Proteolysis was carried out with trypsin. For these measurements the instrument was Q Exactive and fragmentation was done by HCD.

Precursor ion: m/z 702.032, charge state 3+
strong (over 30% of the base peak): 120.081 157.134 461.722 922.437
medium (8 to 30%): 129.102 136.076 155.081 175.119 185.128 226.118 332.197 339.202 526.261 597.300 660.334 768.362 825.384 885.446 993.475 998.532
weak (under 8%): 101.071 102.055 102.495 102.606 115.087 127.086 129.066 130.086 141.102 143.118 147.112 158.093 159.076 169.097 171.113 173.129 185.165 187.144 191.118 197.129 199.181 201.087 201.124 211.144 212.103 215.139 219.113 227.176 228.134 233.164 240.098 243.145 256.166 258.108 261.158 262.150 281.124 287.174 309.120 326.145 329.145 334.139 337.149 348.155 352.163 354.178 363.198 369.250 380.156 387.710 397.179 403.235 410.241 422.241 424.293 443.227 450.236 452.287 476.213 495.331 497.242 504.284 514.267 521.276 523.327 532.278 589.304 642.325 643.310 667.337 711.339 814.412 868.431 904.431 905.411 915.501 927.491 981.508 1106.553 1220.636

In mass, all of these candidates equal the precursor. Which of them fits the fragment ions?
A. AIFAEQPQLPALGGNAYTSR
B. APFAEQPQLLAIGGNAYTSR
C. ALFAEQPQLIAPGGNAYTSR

C

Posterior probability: 99%
Fragment annotation: imm Q at 101.07, imm E at 102.06, imm F at 120.08, internal PG-CO at 127.09, imm Y at 136.08, internal AP-CO at 141.10, internal PG at 155.08, a2 at 157.13, y1-NH3 at 158.09, internal AP at 169.10, y1 at 175.12, b2 at 185.13, internal FA-CO at 191.12, internal LI-CO at 199.18, internal AE at 201.09, internal PGG at 212.10, internal FA at 219.11, internal QP at 226.12, internal LI at 227.18, internal LF-CO at 233.16, internal EQ-H2O at 240.10, internal EQ at 258.11, internal LF at 261.16, y2 at 262.15, internal PGGN at 326.15, internal AEQ at 329.15, b3 at 332.20, internal PQL at 339.20, internal FAE at 348.16, internal QPQ at 354.18, y3 at 363.20, b4 at 403.24, internal PQLI at 452.29, y9++ at 461.72, internal FAEQ at 476.21, y10++ at 497.24, a5 at 504.28, b5-H2O at 514.27, internal PQLIA at 523.33, y4 at 526.26, b5 at 532.28, y5 at 597.30, b6-H2O at 642.33, b6-NH3 at 643.31, b6 at 660.33, y6 at 711.34, y7 at 768.36, y8 at 825.38, b8 at 885.45, y9-H2O at 904.43, y9-NH3 at 905.41, y9 at 922.44, b9-NH3 at 981.51, y10 at 993.48, b9 at 998.53, y11 at 1106.55